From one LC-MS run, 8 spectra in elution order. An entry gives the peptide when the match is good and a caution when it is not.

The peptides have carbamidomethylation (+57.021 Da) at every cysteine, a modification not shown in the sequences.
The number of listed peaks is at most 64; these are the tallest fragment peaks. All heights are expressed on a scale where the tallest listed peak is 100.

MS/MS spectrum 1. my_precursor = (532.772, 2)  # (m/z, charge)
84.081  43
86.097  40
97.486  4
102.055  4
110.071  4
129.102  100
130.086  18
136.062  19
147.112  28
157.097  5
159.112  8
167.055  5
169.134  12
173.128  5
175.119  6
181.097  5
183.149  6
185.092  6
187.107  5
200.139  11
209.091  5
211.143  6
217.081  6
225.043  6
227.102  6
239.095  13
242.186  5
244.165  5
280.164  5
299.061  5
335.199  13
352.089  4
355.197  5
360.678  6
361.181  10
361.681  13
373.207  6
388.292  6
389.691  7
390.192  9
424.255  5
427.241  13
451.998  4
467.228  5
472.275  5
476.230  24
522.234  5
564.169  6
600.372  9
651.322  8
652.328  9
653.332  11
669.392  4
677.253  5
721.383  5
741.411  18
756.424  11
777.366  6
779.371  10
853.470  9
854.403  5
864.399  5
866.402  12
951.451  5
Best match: IPSS[+79.9663]PDLKK
Match probability: 0.95
Could also be: n/a
Elemental formula: C44H78N11O17P | Monoisotopic mass: 1063.5315 Da | Explained intensity: 54% | Backbone bonds with an ion: 5 of 8 | Observed mass: 1063.529 Da
Fragment annotation: 84.081 imm(K-NH3), 86.097 imm(L/I), 129.102 y1-H2O, 130.086 y1-NH3, 147.112 y1, 183.149 a2, 211.143 b2, 280.164 b3-H2O, 335.199 y6-H3PO4²⁺, 352.089 internal PSS[+79.9663], 388.292 y3, 427.241 y8-H3PO4²⁺, 467.228 y8-H2O²⁺, 476.230 y8²⁺, 564.169 internal PSS[+79.9663]PD, 600.372 y5, 669.392 y6-H3PO4, 677.253 b6, 756.424 y7-H3PO4, 853.470 y8-H3PO4, 854.403 y7, 951.451 y8

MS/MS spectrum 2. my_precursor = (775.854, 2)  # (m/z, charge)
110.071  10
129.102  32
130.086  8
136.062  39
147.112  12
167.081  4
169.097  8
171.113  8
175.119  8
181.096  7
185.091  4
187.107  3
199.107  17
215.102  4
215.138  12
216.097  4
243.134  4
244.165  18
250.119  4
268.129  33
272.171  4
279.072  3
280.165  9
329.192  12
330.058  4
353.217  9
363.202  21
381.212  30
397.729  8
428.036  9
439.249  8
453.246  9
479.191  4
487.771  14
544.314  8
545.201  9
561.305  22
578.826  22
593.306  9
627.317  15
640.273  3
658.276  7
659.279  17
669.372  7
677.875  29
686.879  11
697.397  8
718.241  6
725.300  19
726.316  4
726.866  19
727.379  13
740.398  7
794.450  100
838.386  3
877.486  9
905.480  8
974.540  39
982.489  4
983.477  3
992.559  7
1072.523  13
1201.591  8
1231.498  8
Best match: TPS[+79.9663]LPT[+79.9663]PPAREPK
Match probability: 0.50
Could also be: T[+79.9663]PSLPT[+79.9663]PPAREPK (prob. 0.50)
Positional isomers that this scan does not fully resolve.
Protein's organism: Macaca mulatta | Observed mass: 1549.693 Da
Fragment annotation for the leading candidate: 129.102 y1-H2O, 130.086 y1-NH3, 147.112 y1, 169.097 internal PA, 171.113 a2, 181.096 b2-H2O, 199.107 b2, 244.165 y2, 268.129 b3-H3PO4, 279.072 internal PT[+79.9663], 381.212 b4-H3PO4, 397.729 y7²⁺, 439.249 y8-H3PO4²⁺, 479.191 b4, 487.771 y9-H3PO4²⁺, 544.314 y10-H3PO4²⁺, 593.306 y10²⁺, 659.279 b6-H3PO4, 697.397 y6, 726.866 p-H3PO4²⁺, 794.450 y7, 877.486 y8-H3PO4, 974.540 y9-H3PO4, 1072.523 y9

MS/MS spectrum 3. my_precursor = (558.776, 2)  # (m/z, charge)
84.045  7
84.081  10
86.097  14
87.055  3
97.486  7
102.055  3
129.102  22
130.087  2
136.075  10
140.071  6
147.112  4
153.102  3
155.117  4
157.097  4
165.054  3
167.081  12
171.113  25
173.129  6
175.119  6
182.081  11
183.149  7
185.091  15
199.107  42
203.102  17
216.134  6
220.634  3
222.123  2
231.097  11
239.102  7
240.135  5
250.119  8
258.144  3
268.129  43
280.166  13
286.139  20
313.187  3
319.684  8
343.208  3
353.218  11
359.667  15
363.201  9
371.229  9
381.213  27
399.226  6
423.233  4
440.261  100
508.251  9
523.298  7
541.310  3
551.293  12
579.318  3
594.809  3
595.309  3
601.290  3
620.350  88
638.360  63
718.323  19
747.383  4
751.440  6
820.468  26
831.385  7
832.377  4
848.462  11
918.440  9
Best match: TPS[+79.9663]LPTPPAR
Match probability: 0.60
Could also be: TPSLPT[+79.9663]PPAR (prob. 0.40)
Positional isomers that this scan does not fully resolve.
Protein's organism: Macaca mulatta | Observed mass: 1115.537 Da
Fragment annotation for the leading candidate: 86.097 imm(L/I), 171.113 a2, 175.119 y1, 199.107 b2, 268.129 b3-H3PO4, 319.684 y6²⁺, 343.208 y3, 381.213 b4-H3PO4, 423.233 y4-NH3, 440.261 y4, 508.251 y9²⁺, 523.298 y5-H2O, 541.310 y5, 579.318 b6-H3PO4, 620.350 y6-H2O, 638.360 y6, 751.440 y7, 820.468 y8-H3PO4, 918.440 y8

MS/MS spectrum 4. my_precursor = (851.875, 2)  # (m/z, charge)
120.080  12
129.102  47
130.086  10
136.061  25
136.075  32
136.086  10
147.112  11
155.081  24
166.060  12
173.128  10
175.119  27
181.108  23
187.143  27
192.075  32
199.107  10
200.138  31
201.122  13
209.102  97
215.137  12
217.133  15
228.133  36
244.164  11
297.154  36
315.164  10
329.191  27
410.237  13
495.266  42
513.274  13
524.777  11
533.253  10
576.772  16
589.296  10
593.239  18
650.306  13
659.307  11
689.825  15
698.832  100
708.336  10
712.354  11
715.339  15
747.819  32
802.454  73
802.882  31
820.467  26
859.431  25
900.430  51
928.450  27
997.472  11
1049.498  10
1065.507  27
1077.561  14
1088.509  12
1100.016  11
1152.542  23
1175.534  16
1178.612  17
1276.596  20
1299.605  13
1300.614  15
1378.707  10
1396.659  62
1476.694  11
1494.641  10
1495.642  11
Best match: AHPFSHS[+79.9663]FSSYSIR
Match probability: 0.99
Could also be: n/a
Elemental formula: C74H104N21O24P | Monoisotopic mass: 1701.7301 Da | Explained intensity: 44% | Backbone bonds with an ion: 4 of 13 | Observed mass: 1701.735 Da
Fragment annotation: 120.080 imm(F), 136.075 imm(Y), 173.128 internal SI-CO, 175.119 y1, 181.108 a2, 201.122 internal SI, 209.102 b2, 533.253 y9-H3PO4²⁺, 576.772 y10-H3PO4²⁺, 650.306 y11-H3PO4²⁺, 659.307 b6-H2O, 698.832 y12-H3PO4²⁺, 712.354 y6, 747.819 y12²⁺, 802.882 p-H3PO4²⁺, 859.431 y7, 928.450 y8-H3PO4, 1065.507 y9-H3PO4, 1152.542 y10-H3PO4, 1299.605 y11-H3PO4, 1300.614 y11-H3PO4 13C, 1396.659 y12-H3PO4, 1494.641 y12, 1495.642 y12 13C

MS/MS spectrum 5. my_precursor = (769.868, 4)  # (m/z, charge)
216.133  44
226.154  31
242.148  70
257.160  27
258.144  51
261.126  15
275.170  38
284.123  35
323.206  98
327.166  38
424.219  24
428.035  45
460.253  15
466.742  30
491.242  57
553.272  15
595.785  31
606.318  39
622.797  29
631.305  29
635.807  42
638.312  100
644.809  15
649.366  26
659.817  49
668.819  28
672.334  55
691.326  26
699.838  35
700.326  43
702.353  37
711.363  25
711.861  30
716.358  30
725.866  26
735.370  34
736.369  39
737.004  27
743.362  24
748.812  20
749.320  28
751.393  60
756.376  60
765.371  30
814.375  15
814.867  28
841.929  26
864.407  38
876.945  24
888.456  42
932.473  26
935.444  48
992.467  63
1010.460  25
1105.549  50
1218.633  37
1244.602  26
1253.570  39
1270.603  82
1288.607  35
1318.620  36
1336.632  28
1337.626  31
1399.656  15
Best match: ESKPPKPADEEAGIIQTS[+79.9663]TEHIFSEQK
Match probability: 0.45
Could also be: ES[+79.9663]KPPKPADEEAGIIQTSTEHIFSEQK (prob. 0.15); ESKPPKPADEEAGIIQTST[+79.9663]EHIFSEQK (prob. 0.15); ESKPPKPADEEAGIIQT[+79.9663]STEHIFSEQK (prob. 0.15)
Positional isomers that this scan does not fully resolve.
Observed mass: 3075.443 Da
Fragment annotation for the leading candidate: 242.148 internal AGI, 257.160 y2-H2O, 258.144 y2-NH3, 275.170 y2, 284.123 internal PAD, 323.206 internal KPP, 327.166 b3-H2O, 424.219 b4-H2O, 466.742 b9-H2O²⁺, 491.242 y4, 595.785 b11-H2O²⁺, 606.318 internal PPKPAD, 631.305 b12-H2O²⁺, 638.312 y5, 644.809 y11-H3PO4²⁺, 649.366 b6-H2O, 659.817 b13-H2O²⁺, 668.819 b13²⁺, 716.358 b14-H2O²⁺, 748.812 y12-H2O²⁺, 749.320 y12-NH3²⁺, 751.393 y6, 765.371 p-H2O⁴⁺, 814.375 y13²⁺, 888.456 y7, 932.473 b9-H2O, 1244.602 b23-H3PO4²⁺, 1288.607 y11-H3PO4, 1318.620 b13-H2O, 1336.632 b13, 1337.626 b13 13C

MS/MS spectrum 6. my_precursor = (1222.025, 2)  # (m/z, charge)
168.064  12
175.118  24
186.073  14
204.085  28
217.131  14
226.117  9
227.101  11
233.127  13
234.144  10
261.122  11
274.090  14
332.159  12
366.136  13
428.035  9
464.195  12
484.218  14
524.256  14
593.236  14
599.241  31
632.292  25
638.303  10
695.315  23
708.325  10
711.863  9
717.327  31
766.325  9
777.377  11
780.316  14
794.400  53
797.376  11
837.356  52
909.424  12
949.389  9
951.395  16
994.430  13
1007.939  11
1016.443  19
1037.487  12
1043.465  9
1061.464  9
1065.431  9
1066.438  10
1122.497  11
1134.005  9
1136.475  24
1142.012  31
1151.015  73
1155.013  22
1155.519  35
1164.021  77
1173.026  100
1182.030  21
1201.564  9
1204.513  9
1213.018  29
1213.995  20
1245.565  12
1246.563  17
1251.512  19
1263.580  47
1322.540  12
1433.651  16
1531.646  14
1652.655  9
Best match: ELAPAWEDTS[+79.9663]PEQDNRYWR
Match probability: 0.98
Could also be: n/a
Elemental formula: C104H148N29O38P | Monoisotopic mass: 2442.0278 Da | Explained intensity: 40% | Backbone bonds with an ion: 9 of 18 | Observed mass: 2442.035 Da
Fragment annotation: 175.118 y1, 484.218 internal PAWE, 524.256 y3, 599.241 internal PAWED, 632.292 y9²⁺, 717.327 y11-H3PO4²⁺, 766.325 y11²⁺, 777.377 y5-NH3, 794.400 y5, 797.376 b7, 909.424 y6, 951.395 b16-H2O²⁺, 1016.443 y16-H3PO4²⁺, 1037.487 y7, 1065.431 y16²⁺, 1173.026 p-H3PO4²⁺, 1213.018 p-H2O²⁺, 1245.565 y9-H2O, 1246.563 y9-NH3, 1263.580 y9, 1433.651 y11-H3PO4

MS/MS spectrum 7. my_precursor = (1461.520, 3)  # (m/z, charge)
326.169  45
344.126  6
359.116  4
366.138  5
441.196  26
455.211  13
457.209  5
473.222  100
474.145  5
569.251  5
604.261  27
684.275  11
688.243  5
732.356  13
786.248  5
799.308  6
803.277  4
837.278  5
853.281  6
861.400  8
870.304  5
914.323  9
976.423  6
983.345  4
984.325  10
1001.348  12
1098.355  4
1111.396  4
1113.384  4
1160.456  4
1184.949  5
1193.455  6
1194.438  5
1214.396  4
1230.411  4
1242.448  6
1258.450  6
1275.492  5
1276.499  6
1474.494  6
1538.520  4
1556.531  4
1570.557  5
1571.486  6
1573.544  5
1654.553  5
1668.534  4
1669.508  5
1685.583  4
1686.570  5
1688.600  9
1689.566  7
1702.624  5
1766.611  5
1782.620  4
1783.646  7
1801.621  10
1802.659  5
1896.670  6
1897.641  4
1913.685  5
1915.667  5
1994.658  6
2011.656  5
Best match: FSEMM[+15.9949]NNMGGDEDVDLPEVDGADDDS[+79.9663]QDS[+79.9663]DDEKMPDLE
Match probability: 0.45
Could also be: FSEM[+15.9949]MNNMGGDEDVDLPEVDGADDDS[+79.9663]QDS[+79.9663]DDEKMPDLE (prob. 0.45)
Positional isomers that this scan does not fully resolve.
Protein's organism: Macaca mulatta | Observed mass: 4381.538 Da
Fragment annotation for the leading candidate: 326.169 internal DLP, 344.126 internal MPD, 359.116 internal GGDE, 441.196 internal PEVD, 455.211 y4-H2O, 457.209 internal MPDL, 473.222 y4, 569.251 internal PEVDGA, 604.261 y5, 732.356 y6, 853.281 b7-NH3, 861.400 y7, 870.304 b7, 976.423 y8, 983.345 b8-H2O, 984.325 b8-NH3, 1001.348 b8, 1098.355 b10-NH3, 1230.411 b11, 1242.448 y22-H3PO4²⁺, 1258.450 y10, 1275.492 y11-H3PO4, 1276.499 y11-H3PO4 13C, 1474.494 b13, 1556.531 b14-NH3, 1570.557 y13-H3PO4, 1573.544 b14, 1654.553 y29-NH3²⁺, 1668.534 y13, 1685.583 y14-H3PO4, 1783.646 b16-H2O

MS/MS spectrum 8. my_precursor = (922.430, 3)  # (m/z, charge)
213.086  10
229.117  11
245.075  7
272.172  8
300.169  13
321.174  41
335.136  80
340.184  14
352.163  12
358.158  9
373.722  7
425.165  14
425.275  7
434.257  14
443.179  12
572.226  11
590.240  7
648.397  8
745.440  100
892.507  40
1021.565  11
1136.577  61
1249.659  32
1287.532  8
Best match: ETETFSDSS[+79.9663]PIEIIDEFPTLISSK
Match probability: 0.60
Could also be: ETETFSDS[+79.9663]SPIEIIDEFPTLISSK (prob. 0.15); ETETFS[+79.9663]DSSPIEIIDEFPTLISSK (prob. 0.05)
Positional isomers that this scan does not fully resolve.
Observed mass: 2764.268 Da
Fragment annotation for the leading candidate: 213.086 b2-H2O, 229.117 internal ID, 245.075 internal DE, 321.174 y3, 340.184 internal PIE, 358.158 internal IDE, 425.275 internal PTLI, 434.257 y4, 443.179 b4-H2O, 590.240 b5-H2O, 745.440 y7, 892.507 y8, 1136.577 y10, 1249.659 y11

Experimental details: The study's record names Macaca mulatta and Rattus norvegicus. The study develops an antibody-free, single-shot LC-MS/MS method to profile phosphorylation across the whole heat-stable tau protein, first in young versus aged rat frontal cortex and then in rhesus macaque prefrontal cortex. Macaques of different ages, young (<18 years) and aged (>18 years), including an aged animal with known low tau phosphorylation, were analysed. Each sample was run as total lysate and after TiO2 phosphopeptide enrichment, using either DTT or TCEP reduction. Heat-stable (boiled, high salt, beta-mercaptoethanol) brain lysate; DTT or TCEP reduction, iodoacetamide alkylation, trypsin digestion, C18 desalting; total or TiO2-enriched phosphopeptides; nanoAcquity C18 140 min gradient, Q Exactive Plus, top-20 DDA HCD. Conditions of this sample: material: dorsolateral prefrontal cortex; time: 28.6 years of age; age group: aged; extract: heat-stable fraction, TiO2 phosphopeptide enrichment. The protease used was trypsin.